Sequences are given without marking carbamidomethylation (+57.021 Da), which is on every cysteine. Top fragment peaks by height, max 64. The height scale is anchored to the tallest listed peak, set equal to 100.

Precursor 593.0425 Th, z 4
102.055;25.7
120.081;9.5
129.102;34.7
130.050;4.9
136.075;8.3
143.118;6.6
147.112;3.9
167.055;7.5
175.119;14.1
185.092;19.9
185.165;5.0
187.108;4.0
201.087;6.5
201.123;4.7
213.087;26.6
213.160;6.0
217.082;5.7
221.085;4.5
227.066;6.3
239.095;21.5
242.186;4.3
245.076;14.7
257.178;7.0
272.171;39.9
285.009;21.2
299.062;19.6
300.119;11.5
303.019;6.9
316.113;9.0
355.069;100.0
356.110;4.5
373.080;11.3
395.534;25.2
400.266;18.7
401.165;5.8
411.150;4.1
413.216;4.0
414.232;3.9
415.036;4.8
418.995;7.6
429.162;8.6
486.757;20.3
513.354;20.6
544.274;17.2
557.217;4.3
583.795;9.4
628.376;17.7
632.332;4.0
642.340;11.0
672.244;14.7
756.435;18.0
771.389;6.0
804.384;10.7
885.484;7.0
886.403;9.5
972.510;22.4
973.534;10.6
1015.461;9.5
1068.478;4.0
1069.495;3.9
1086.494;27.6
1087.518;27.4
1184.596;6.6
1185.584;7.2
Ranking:
1) LKGDVEEDEAVPDSEQDIKPR | 99%
Mass error: +0.6 ppm
Share of listed intensity explained: 57%
Organism: Homo sapiens
Precursor neutral mass: 2368.141 Da
Peak labels:
102.055;25.7 imm(E)
120.081;9.5 ?
129.102;34.7 ?
130.050;4.9 ?
136.075;8.3 ?
143.118;6.6 ?
147.112;3.9 ?
167.055;7.5 ?
175.119;14.1 y1
185.092;19.9 int PD-CO
185.165;5.0 ?
187.108;4.0 ?
201.087;6.5 int EA
201.123;4.7 ?
213.087;26.6 int PD
213.160;6.0 ?
217.082;5.7 int SE
221.085;4.5 ?
227.066;6.3 int ED-H2O
239.095;21.5 ?
242.186;4.3 b2
245.076;14.7 int ED
257.178;7.0 y4²⁺
272.171;39.9 y2
285.009;21.2 ?
299.062;19.6 ?
300.119;11.5 int PDS
303.019;6.9 ?
316.113;9.0 int DEA
355.069;100.0 ?
356.110;4.5 ?
373.080;11.3 ?
395.534;25.2 y10³⁺
400.266;18.7 y3
401.165;5.8 int GDVE
411.150;4.1 ?
413.216;4.0 ?
414.232;3.9 b4
415.036;4.8 ?
418.995;7.6 ?
429.162;8.6 int PDSE
486.757;20.3 y8²⁺
513.354;20.6 y4
544.274;17.2 y9²⁺
557.217;4.3 int PDSEQ
583.795;9.4 y10-H2O²⁺
628.376;17.7 y5
632.332;4.0 ?
642.340;11.0 b6
672.244;14.7 int PDSEQD
756.435;18.0 y6
771.389;6.0 b7
804.384;10.7 ?
885.484;7.0 y7
886.403;9.5 b8
972.510;22.4 y8
973.534;10.6 ?
1015.461;9.5 b9
1068.478;4.0 b10-H2O
1069.495;3.9 ?
1086.494;27.6 b10
1087.518;27.4 ?
1184.596;6.6 y10
1185.584;7.2 ?

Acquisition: Sampled organism(s): Homo sapiens. Brain homogenized in SDS buffer, ultracentrifuged; pellet solubilized in formic acid; reduced, alkylated, trypsin digested; ERLIC (amine column) fractionation into ~26 fractions; nano C18 LC on Q Exactive, data-dependent HCD top10. Recorded for this sample: run type: fraction series; material: post-mortem brain tissue; clinical group: dementia; fraction: ERLIC fraction 15. Fragmentation used: HCD.